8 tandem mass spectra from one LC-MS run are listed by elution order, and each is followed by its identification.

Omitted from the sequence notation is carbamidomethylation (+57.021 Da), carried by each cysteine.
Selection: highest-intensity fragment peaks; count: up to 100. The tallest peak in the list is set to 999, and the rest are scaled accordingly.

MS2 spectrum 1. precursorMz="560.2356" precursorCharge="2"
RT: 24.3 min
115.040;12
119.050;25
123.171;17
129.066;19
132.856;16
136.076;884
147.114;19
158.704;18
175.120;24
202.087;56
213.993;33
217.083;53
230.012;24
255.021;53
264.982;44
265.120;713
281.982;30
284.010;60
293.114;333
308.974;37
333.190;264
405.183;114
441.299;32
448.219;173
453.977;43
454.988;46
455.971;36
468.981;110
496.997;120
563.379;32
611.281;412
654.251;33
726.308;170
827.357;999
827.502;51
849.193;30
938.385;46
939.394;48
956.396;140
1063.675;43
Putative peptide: YETDYDTGR, high
PTMs: none
Calculated mass: 1118.4516 Da
Bond coverage: 7 of 8
Protein match: Ephrin type-A receptor 7 (EPHA7, Q15375)
Stretches of unproven order: T7-G8
Fragment ions: y7 827.357 | immonium Y 136.076 | a2 265.120 | y5 611.281 | b2 293.114 | y3 333.190 | y4 448.219 | y6 726.308 | y8 956.396 | int(TD) 217.083 | y8-H2O isotope 939.394 | y8-H2O 938.385 | y1 175.120

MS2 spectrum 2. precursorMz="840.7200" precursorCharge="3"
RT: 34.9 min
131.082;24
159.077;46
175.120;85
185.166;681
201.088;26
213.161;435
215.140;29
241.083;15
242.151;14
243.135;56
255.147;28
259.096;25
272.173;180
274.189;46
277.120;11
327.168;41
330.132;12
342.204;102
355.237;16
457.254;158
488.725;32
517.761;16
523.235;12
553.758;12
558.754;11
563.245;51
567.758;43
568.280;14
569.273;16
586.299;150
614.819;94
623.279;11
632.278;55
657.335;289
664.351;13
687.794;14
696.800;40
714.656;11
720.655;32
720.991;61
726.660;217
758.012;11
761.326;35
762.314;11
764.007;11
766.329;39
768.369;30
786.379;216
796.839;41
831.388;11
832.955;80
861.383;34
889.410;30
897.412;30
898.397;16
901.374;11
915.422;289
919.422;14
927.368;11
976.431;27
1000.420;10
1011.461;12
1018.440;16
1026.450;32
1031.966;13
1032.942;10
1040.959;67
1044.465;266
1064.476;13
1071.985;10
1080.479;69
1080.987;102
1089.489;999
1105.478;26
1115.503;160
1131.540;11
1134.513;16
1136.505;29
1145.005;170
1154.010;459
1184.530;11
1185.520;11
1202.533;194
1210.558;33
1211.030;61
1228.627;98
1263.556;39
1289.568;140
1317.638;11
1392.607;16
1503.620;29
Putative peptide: [Carbamyl]-SSLVEVRGTCVSSAEEEAENAPR, fairly high
PTMs: carbamylation on the N-terminus
Calculated mass: 2519.1558 Da
Bond coverage: 12 of 22
Protein match: Ephrin type-A receptor 7 (EPHA7, Q15375)
Stretches of unproven order: S1-V11
Fragment ions: b20^2 1089.489 | int(LV-CO) 185.166 | int(LV) 213.161 | y8 915.422 | y6 657.335 | y9 1044.465 | y7 786.379 | y11 1202.533 | y2 272.173 | y10 1115.503 | y4 457.254 | y5 586.299 | y12 1289.568 | int(LVE) 342.204 | b20-NH3^2 1080.987 | y1 175.120 | b20-H2O^2 1080.479 | int(GT) 159.077 | y14-NH3^2 766.329 | y9-H2O 1026.450 | y8-H2O 897.412 | y7-H2O 768.369 | y2-NH3 255.147 | int(AE) 201.088 | int(EE) 259.096 | int(GT-CO) 131.082 | y5-NH3 569.273 | y8-NH3 898.397 | int(EE-H2O) 241.083 | int(AEE) 330.132 | y11-H2O 1184.530

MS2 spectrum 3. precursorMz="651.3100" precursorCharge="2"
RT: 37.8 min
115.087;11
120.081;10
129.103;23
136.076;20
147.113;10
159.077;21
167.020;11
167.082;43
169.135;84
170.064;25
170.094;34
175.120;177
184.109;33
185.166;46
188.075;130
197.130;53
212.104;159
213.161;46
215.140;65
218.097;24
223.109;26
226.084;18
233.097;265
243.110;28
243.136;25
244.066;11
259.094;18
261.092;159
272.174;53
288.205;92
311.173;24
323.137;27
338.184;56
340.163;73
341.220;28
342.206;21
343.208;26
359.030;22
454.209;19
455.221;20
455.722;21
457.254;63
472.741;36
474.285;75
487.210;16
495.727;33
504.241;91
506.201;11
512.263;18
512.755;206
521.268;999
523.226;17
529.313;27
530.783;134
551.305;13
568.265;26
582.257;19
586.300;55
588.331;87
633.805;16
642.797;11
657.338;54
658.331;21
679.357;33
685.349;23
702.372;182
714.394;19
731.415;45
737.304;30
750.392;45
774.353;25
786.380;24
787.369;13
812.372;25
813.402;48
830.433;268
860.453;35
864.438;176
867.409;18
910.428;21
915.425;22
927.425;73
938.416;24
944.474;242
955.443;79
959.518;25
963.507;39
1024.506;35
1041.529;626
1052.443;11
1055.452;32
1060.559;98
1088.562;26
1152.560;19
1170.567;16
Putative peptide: MEPNQNNWLR, high
PTMs: none
Calculated mass: 1300.5983 Da
Bond coverage: 9 of 9
Stretches of unproven order: none
Fragment ions: y8^2 521.268 | y8 1041.529 | y6 830.433 | a2 233.097 | y7 944.474 | y8-NH3^2 512.755 | y5 702.372 | y1 175.120 | int(PN) 212.104 | b2 261.092 | y2 288.205 | y4 588.331 | y3 474.285 | int(PNQ) 340.163 | y3-NH3 457.254 | y6-NH3 813.402 | y7^2 472.741 | y8-NH3 1024.506 | int(PN-CO) 184.109 | int(NQ) 243.110 | y5-NH3 685.349 | y9-H2O 1152.560 | int(PNQN) 454.209 | y9 1170.567 | precursor-NH3^2 642.797

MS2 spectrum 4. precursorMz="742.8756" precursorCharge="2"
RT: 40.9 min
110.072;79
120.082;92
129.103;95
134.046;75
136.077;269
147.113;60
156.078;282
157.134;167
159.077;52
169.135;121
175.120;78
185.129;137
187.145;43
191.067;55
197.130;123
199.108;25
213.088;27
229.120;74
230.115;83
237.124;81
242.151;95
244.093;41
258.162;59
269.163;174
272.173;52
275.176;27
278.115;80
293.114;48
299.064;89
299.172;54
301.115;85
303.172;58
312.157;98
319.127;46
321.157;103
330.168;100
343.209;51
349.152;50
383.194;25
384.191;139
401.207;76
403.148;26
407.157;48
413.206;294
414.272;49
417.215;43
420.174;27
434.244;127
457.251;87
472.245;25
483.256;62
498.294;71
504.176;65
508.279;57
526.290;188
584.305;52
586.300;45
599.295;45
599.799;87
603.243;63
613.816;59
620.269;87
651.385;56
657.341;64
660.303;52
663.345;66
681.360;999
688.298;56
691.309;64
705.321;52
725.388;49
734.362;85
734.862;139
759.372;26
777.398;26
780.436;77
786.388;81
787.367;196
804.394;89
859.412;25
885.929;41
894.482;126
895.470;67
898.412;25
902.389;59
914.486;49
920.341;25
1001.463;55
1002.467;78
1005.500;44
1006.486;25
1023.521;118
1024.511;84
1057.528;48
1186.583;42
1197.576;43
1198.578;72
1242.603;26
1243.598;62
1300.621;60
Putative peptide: LAGGYENVPTVDIH, high
PTMs: none
Calculated mass: 1483.7307 Da
Bond coverage: 12 of 13
Protein match: Multifunctional procollagen lysine hydroxylase and glycosyltransferase LH3 (PLOD3, O60568)
Stretches of unproven order: L1-A2
Fragment ions: y6 681.360 | int(PTVD) 413.206 | y1 156.078 | immonium Y 136.077 | b8-NH3 787.367 | int(PTVDI) 526.290 | y2 269.163 | a2 157.134 | y3 384.191 | precursor-NH3^2 isotope 734.862 | b2 185.129 | y8 894.482 | int(VP) 197.130 | int(VP-CO) 169.135 | y9 1023.521 | b3 242.151 | b8 804.394 | precursor-NH3^2 734.362 | b8-H2O 786.388 | int(GGY) 278.115 | immonium H 110.072 | y7 780.436 | int(DI) 229.120 | b12-H2O 1198.578 | y6-H2O 663.345 | y11 1243.598 | y4 483.256 | y12 1300.621 | b7-NH3 688.298 | b4 299.172 | b7 705.321 | y5 584.305 | int(AGGY) 349.152 | int(YE) 293.114 | int(YEN) 407.157 | y9-H2O 1005.500 | y10 1186.583 | int(EN) 244.093 | int(PT) 199.108 | y9-NH3 1006.486

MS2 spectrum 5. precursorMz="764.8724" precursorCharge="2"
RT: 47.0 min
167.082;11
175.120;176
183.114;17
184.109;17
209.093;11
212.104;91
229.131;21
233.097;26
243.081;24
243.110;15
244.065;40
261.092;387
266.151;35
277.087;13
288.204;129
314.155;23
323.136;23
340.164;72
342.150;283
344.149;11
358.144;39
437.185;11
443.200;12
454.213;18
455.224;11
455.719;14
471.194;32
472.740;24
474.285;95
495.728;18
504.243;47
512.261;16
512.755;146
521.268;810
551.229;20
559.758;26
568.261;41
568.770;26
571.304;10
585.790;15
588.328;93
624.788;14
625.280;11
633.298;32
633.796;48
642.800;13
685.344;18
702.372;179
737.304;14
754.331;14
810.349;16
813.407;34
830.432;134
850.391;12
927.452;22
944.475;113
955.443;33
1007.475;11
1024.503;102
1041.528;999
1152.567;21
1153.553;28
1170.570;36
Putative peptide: QVMEPNQNNWLR, high
PTMs: none
Calculated mass: 1527.7252 Da
Bond coverage: 9 of 11
Protein match: Ephrin type-A receptor 7 (EPHA7, Q15375)
Stretches of unproven order: Q1-M3
Fragment ions: y8 1041.528 | y8^2 521.268 | int(ME) 261.092 | b3-NH3 342.150 | y5 702.372 | y1 175.120 | y8-NH3^2 512.755 | y6 830.432 | y2 288.204 | y7 944.475 | y8-NH3 1024.503 | y3 474.285 | y4 588.328 | int(PN) 212.104 | int(PNQ) 340.164 | int(MEP) 358.144 | y9 1170.570 | y6-NH3 813.407 | b4-NH3 471.194 | y9-NH3 1153.553 | int(ME-CO) 233.097 | y7^2 472.740 | int(ME-H2O) 243.081 | y7-NH3 927.452 | y9-H2O 1152.567 | y5-NH3 685.344 | int(PN-CO) 184.109 | b7-NH3 810.349 | y9^2 585.790 | int(NQ) 243.110 | int(PNQNNW) 754.331 | y10-NH3^2 642.800 | y4-NH3 571.304

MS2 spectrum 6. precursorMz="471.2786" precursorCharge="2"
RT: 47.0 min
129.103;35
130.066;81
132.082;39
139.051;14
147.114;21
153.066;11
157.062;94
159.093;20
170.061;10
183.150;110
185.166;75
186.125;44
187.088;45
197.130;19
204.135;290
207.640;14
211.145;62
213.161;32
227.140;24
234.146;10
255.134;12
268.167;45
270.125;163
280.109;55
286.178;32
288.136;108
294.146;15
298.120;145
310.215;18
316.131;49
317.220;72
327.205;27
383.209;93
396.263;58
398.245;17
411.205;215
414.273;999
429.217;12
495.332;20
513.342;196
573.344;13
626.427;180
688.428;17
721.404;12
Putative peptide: EWLVPIGK, high
PTMs: none
Calculated mass: 940.5382 Da
Bond coverage: 6 of 7
Stretches of unproven order: E1-W2
Fragment ions: y4 414.273 | y2 204.135 | b3-H2O 411.205 | y5 513.342 | y6 626.427 | b2-H2O 298.120 | int(PI-CO) 183.150 | a2 288.136 | int(LV-CO) 185.166 | y3 317.220 | int(PI) 211.145 | y4-H2O 396.263 | b2 316.131 | int(PIG) 268.167 | y2-H2O 186.125 | y1-H2O 129.103 | int(LV) 213.161 | y1 147.114 | immonium W 159.093 | int(VP) 197.130 | int(LVP) 310.215 | y7-NH3^2 398.245 | y4^2 207.640 | b3 429.217

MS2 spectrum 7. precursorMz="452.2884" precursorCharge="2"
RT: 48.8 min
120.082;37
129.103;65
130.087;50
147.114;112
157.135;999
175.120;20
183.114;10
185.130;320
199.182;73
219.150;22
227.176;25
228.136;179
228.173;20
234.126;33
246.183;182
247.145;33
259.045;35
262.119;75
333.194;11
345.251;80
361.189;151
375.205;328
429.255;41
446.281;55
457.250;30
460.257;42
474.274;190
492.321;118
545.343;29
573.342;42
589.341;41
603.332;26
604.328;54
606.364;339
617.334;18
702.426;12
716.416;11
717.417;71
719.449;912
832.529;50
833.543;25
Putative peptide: ALLNFVVK, high
PTMs: none
Calculated mass: 902.5589 Da
Bond coverage: 7 of 7
Protein match: Procollagen-lysine,2-oxoglutarate 5-dioxygenase 2 (PLOD2, O00469)
Stretches of unproven order: none
Fragment ions: a2 157.135 | y6 719.449 | y5 606.364 | int(LNF) 375.205 | b2 185.130 | int(LNFV) 474.274 | y2 246.183 | int(LN) 228.136 | int(NFV) 361.189 | y4 492.321 | y1 147.114 | y3 345.251 | int(NF) 262.119 | int(LL-CO) 199.182 | y1-H2O 129.103 | y1-NH3 130.087 | y7 832.529 | int(NFVV) 460.257 | y5-NH3 589.341 | immonium F 120.082 | int(FV) 247.145 | int(NF-CO) 234.126 | int(LL) 227.176 | int(FV-CO) 219.150 | y2-H2O 228.173 | y6-NH3 702.426

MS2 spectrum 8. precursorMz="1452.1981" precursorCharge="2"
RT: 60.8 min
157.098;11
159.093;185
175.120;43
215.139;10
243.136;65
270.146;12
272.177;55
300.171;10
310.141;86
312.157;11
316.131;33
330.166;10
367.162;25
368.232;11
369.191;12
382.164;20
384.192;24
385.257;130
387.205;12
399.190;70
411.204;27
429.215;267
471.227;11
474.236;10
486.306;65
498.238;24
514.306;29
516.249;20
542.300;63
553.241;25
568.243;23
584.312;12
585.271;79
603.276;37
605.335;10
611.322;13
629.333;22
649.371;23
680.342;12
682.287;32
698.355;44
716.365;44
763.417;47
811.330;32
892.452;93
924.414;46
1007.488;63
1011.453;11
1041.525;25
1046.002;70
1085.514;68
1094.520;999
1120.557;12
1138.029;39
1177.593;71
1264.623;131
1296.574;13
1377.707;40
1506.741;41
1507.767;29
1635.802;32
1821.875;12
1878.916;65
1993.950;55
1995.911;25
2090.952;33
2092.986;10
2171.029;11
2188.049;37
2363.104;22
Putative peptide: LEWISSPPN[Deamidated]GWEEISGLDENYTPIR, high
PTMs: deamidation on N9
Calculated mass: 2902.3661 Da
Bond coverage: 22 of 24
Protein match: Ephrin type-A receptor 7 (EPHA7, Q15375)
Stretches of unproven order: L1-E2, P23-I24
Fragment ions: y19^2 1094.520 | b3 429.215 | immonium W 159.093 | y11 1264.623 | y3 385.257 | y7 892.452 | int(PPN[Deamidated]) 310.141 | y10 1177.593 | y18^2 1046.002 | y19-H2O^2 1085.514 | y16 1878.916 | y4 486.306 | b2 243.136 | b4 542.300 | y8 1007.488 | y17 1993.950 | int(WI-CO) 272.177 | y6 763.417 | b6-H2O 698.355 | b6 716.365 | y1 175.120 | y13 1506.741 | y12 1377.707 | y20^2 1138.029 | y19 2188.049 | int(EW) 316.131 | y18 2090.952 | int(PPN[Deamidated]GWE) 682.287 | y14 1635.802 | a4 514.306 | b3-H2O 411.204 | int(PPN[Deamidated]G) 367.162 | int(PPN[Deamidated]GW) 553.241 | y5 649.371 | b5 629.333 | int(EWIS) 516.249 | b5-H2O 611.322 | y9 1120.557 | int(WIS) 387.205 | y15 1821.875 | y12-H2O^2 680.342 | int(EIS-H2O) 312.157 | y3-NH3 368.232 | y19-NH3 2171.029 | int(WI) 300.171 | int(EIS) 330.166 | a2 215.139 | int(WISS) 474.236

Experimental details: Sample source (organism): Homo sapiens. Frag. method: HCD.